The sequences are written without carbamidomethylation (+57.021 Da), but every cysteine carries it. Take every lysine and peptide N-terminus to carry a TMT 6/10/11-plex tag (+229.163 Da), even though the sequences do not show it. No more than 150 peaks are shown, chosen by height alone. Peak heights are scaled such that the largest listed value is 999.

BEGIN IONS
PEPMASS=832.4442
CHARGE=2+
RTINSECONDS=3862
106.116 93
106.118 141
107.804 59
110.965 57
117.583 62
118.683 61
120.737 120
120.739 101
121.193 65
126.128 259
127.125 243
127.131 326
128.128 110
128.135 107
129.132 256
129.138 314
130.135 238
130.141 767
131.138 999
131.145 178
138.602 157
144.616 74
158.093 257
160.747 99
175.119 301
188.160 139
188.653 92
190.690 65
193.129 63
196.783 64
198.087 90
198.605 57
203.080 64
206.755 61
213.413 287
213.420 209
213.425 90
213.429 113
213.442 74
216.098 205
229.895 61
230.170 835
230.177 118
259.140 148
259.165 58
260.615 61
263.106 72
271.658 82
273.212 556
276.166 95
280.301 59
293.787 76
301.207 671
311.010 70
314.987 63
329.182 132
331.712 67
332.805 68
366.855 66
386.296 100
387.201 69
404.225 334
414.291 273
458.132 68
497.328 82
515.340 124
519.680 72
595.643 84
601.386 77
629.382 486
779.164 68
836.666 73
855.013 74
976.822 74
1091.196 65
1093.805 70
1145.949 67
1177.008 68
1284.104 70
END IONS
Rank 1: ALTNIASGTSDQTR [0.99]
Elemental formula: C65[13C]4H119N20[15N]O26
Calculated monoisotopic mass: 1662.8740 Da
Mass error: -0.1 ppm
Intensity explained: 67%
Bond coverage: 7 of 13
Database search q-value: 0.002
Residues the ladder does not order: I5-D11
Annotation: 126.13 tag reporter, 127.13 tag reporter, 127.13 tag reporter, 128.13 tag reporter, 128.14 tag reporter, 129.13 tag reporter, 129.14 tag reporter, 130.14 tag reporter, 130.14 tag reporter, 131.14 tag reporter, 131.15 tag reporter, 158.09 y1-NH3, 175.12 y1, 198.09 internal ASG-H2O, 216.10 internal ASG, 230.17 cleaved tag, 259.14 y2-NH3, 273.21 a1, 276.17 y2, 301.21 b1, 329.18 internal LTN, 386.30 a2, 387.20 y3-NH3, 404.23 y3, 414.29 b2, 497.33 b3-H2O, 515.34 b3, 601.39 a4, 629.38 b4

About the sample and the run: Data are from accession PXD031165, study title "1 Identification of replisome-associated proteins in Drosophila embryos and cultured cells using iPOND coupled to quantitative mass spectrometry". Sample origin: Drosophila melanogaster. The sample: material: whole embryos; time: 3-5 h after egg laying (post-MZT); extract: iPOND streptavidin pull-down of EdU-labelled nascent chromatin; multiplexed conditions: EdU pulse and thymidine chase replicates. The protein sample was treated with trypsin for digestion. Fragmentation = HCD.